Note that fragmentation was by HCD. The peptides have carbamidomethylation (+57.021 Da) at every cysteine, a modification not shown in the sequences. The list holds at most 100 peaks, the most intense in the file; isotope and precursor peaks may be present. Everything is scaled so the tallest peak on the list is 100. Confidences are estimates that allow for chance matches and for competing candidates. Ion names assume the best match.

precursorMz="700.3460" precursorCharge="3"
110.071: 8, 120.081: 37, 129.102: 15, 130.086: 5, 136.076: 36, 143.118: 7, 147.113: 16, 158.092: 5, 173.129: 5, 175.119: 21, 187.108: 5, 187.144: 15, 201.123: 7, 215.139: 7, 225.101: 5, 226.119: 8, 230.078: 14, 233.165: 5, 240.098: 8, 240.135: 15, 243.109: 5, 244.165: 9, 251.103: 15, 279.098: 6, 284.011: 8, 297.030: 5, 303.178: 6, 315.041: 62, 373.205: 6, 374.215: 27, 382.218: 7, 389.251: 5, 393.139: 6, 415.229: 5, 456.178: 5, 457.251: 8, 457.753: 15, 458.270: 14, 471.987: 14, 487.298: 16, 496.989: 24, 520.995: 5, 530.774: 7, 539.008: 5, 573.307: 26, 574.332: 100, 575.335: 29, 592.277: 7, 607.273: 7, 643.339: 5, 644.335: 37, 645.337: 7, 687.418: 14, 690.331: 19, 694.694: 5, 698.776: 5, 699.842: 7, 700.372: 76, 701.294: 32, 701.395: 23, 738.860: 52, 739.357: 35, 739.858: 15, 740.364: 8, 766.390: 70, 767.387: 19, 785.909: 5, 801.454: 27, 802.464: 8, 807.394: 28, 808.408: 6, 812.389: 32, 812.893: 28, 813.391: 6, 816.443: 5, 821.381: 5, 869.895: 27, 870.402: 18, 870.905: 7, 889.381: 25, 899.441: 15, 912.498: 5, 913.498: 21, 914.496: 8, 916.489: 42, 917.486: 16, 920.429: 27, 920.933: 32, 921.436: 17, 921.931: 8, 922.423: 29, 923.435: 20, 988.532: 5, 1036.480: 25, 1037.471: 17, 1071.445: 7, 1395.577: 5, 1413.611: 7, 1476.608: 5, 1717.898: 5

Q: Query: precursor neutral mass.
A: Mass (neutral) 2098.016 Da, computed as (m/z − 1.00728) × 3.

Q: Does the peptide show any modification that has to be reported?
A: The answer is no.

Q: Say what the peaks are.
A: 120.081 is immonium F | 136.076 is immonium Y | 158.092 is y_1-17 | 173.129 is internal SI-28 | 175.119 is y_1 | 201.123 is internal SI | 230.078 is internal DN | 251.103 is internal YD-28 | 279.098 is internal YD | 303.178 is y_2 | 374.215 is y_3 | 393.139 is internal YDN | 458.270 is b_4 | 487.298 is y_4 | 573.307 is b_5 | 574.332 is y_5 | 575.335 is y_5 13C | 592.277 is b_10^2 | 644.335 is b_6 | 645.337 is b_6 13C | 687.418 is y_6 | 801.454 is y_7 | 802.464 is y_7 13C | 807.394 is b_7 | 812.389 is y_14-18^2 | 812.893 is y_14-18^2 13C | 813.391 is y_14-18^2 13C2 | 821.381 is y_14^2 | 899.441 is y_8-17 | 916.489 is y_8 | 917.486 is y_8 13C | 922.423 is b_8 | 1036.480 is b_9 | 1395.577 is b_12-17

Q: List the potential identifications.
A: RTSIDAYDNFDNISLAQR (99%)

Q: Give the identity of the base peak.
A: It is y_5 at m/z 574.332: the last 5 residues (SLAQR), charge 1+.

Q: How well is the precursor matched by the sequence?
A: That is an error of +3.9 ppm, since the calculated m/z is 700.3433.

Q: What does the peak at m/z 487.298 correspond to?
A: The signal at m/z 487.298 corresponds to y_4, namely the last 4 residues (LAQR), charge 1+.